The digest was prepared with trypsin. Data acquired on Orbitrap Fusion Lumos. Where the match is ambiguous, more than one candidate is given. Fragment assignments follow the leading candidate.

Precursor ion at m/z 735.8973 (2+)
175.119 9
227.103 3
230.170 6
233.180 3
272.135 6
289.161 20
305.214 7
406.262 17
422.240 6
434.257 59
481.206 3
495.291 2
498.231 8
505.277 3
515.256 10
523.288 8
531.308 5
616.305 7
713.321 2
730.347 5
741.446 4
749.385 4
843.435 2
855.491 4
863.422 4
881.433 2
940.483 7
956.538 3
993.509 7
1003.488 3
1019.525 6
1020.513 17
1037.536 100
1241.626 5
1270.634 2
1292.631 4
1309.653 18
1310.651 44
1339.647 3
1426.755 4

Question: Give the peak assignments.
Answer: 175.119 (y_1+ +R); 289.161 (y_2+ +N); 515.256 (y_4+ +PE); 616.305 (y_5+ +T); 730.347 (y_6+ +N); 843.435 (y_7+ +L); 940.483 (y_8+ +P); 1037.536 (y_9+ +P); 434.257 (b_1+ +(tmtpro)-E); 531.308 (b_2+ +P); 741.446 (b_4+ +PL); 855.491 (b_5+ +N); 956.538 (b_6+ +T); 272.135 (y_2-NH3+); 498.231 (y_4-NH3+); 713.321 (y_6-NH3+); 1019.525 (y_9-H2O+); 1020.513 (y_9-NH3+); 406.262 (a_1+); 227.103 (internal-PE); 422.240 (internal-PPLN); 523.288 (internal-PPLNT); 305.214 (intact tag)

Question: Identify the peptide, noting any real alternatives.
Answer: (tmtpro)-EPPLNTPENR (prob. 99%)

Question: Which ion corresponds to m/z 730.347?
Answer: The ion y_6+ accounts for m/z 730.347: the last 6 residues (NTPENR), charge 1+.

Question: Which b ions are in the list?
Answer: b1, b2, b4, b5 and b6.

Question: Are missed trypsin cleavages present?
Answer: None were missed.